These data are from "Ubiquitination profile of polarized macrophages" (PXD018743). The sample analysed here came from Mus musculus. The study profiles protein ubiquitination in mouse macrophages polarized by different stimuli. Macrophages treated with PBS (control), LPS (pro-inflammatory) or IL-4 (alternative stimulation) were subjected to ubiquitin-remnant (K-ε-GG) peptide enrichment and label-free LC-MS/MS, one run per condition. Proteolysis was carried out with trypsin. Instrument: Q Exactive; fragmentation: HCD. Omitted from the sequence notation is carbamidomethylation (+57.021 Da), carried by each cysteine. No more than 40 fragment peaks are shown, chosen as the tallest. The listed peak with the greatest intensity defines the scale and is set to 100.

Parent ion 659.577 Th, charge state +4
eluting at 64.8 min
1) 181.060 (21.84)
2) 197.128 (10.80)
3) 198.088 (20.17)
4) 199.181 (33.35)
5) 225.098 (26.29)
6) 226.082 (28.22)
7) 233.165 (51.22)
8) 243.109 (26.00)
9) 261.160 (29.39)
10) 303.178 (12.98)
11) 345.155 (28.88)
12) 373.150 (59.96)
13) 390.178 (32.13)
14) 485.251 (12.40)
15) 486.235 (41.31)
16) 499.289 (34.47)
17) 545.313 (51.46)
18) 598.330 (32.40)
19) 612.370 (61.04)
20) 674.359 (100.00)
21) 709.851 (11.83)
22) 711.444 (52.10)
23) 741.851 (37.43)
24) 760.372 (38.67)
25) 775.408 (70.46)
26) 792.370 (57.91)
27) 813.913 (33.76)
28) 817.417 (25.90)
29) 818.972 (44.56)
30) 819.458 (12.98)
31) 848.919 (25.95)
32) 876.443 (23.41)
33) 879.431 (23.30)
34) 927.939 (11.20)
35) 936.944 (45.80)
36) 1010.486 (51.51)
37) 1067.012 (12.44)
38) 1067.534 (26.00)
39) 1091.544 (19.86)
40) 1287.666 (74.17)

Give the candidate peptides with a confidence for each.
* QNFLLFDMTTHPVTNTTEK(+114.04)QR: almost certain, 99%

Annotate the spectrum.
674.359	y4
1287.666	y10
775.408	y5
373.150	b3-NH3
1010.486	y16^2
545.313	y3
233.165	internal-FL-CO
936.944	y15^2
486.235	b4-NH3
813.913	y13^2
598.330	b5-H2O
390.178	b3
261.160	internal-FL
226.082	b2-NH3
225.098	b2-H2O
243.109	b2
876.443	y6
879.431	y14^2
1091.544	y8
303.178	y2
1067.012	y17^2
485.251	b4-H2O
927.939	y15-H2O^2
197.128	internal-PV

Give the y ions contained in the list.
y2, y3, y4, y5, y6, y8, y10, y13, y14, y15, y16 and y17.

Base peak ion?
The peak at m/z 674.359 is the ion y4, which here means the last 4 residues (EKQR), charge 1+.

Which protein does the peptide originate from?
Golgi phosphoprotein 3-like (Golph3l, Q8R088), residues 178 to 198.